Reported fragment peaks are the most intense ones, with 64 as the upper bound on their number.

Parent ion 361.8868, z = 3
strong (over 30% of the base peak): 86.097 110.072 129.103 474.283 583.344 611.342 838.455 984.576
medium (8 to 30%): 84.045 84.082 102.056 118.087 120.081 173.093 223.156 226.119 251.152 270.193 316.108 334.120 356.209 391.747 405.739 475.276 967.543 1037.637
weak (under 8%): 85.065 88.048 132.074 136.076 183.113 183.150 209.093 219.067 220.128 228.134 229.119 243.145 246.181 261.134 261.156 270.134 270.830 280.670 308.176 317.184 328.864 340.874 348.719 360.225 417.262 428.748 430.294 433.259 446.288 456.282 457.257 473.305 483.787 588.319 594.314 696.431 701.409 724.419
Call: RLFGHLNKV (confidence 99%)
Modified residues: none
Theoretical neutral mass: 1082.6349 Da
Mass error: +3.4 ppm
Share of listed intensity explained: 60%
Protein: Maestro heat-like repeat-containing protein family member 1 (MROH1, Q8NDA8)
Location: 1471-1479
Protein's organism: Homo sapiens
Neutral mass: 1082.639 Da
Explained peaks: 84.08 = immonium K-NH3; 86.10 = immonium L/I; 110.07 = immonium H; 118.09 = y1; 120.08 = immonium F; 223.16 = internal HL-CO; 228.13 = internal LN; 243.15 = internal NK; 246.18 = y2; 251.15 = internal HL; 270.19 = b2; 356.21 = prec-NH3³⁺; 360.23 = y3; 417.26 = b3; 446.29 = a4; 456.28 = y4-NH3; 457.26 = b4-NH3; 473.31 = y4; 474.28 = b4; 475.28 = b8-NH3²⁺; 483.79 = b8²⁺; 583.34 = a5; 594.31 = b5-NH3; 611.34 = b5; 696.43 = a6; 724.42 = b6

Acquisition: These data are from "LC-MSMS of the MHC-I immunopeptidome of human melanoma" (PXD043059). Sample species: Homo sapiens. Experimental condition: extract: MHC class I immunoprecipitated peptides. The peptides were measured without protease digestion. The instrument was orbitrap.